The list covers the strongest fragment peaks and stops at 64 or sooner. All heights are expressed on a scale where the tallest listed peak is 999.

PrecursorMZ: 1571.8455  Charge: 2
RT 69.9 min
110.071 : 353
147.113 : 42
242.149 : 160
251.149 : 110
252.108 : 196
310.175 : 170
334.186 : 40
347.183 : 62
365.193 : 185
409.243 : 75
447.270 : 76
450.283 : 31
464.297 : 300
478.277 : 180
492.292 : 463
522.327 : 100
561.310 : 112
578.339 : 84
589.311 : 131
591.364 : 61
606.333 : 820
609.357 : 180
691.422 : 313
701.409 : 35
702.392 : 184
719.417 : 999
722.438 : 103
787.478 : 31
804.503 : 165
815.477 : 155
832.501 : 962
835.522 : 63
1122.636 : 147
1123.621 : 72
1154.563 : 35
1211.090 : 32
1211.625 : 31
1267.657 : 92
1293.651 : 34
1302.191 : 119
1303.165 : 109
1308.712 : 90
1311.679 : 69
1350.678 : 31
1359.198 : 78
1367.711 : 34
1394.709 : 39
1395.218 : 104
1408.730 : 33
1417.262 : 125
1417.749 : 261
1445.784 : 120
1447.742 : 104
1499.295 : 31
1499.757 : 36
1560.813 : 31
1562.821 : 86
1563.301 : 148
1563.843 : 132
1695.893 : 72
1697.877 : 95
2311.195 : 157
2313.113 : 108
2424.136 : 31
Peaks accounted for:
m/z 147.113: y1
m/z 310.175: y2
m/z 409.243: y3
m/z 522.327: y4
m/z 609.357: y5
m/z 722.438: y6
m/z 835.522: y7
m/z 1122.636: y10
m/z 1445.784: y13
m/z 2311.195: y21
m/z 242.149: b3
m/z 492.292: b5
m/z 606.333: b6
m/z 719.417: b7
m/z 832.501: b8
m/z 1447.742: b14
m/z 1560.813: b15
m/z 1697.877: b16
m/z 1267.657: b24^2
m/z 1367.711: b26^2
m/z 1417.262: b27^2
m/z 1499.295: y27-NH3^2
m/z 589.311: b6-NH3
m/z 701.409: b7-H2O
m/z 702.392: b7-NH3
m/z 815.477: b8-NH3
m/z 1302.191: b25-H2O^2
m/z 1359.198: b26-NH3^2
m/z 1408.730: b27-NH3^2
m/z 464.297: a5
m/z 578.339: a6
m/z 691.422: a7
m/z 804.503: a8
m/z 1562.821: precursor-H2O^2
m/z 251.149: internal LH
m/z 252.108: internal HN
m/z 365.193: internal LHN
m/z 478.277: internal LLHN
m/z 110.071: H immonium
Putative peptide: AGLLHNILPSQSTDLHHSVGTELLSLVYK [0.99]
Mods: none; Monoisotopic mass: 3141.6822 Da; Error: -1.8 ppm; Intensity explained: 81%; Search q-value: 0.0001; From protein: DNA-dependent protein kinase catalytic subunit (PRKDC, P78527); Neutral mass: 3141.676 Da

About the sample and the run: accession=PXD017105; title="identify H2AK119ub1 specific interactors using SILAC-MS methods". Source species: Homo sapiens. Experimental condition: strain: HEK293T; material: nuclear extract pull-down; extract: mononucleosome pull-down, in-gel digest; bait: H2AK119ub1 mononucleosome and unmodified H2A mononucleosome mixed. Protein digestion was performed with trypsin. Spectra were acquired by HCD fragmentation; the instrument was Q Exactive.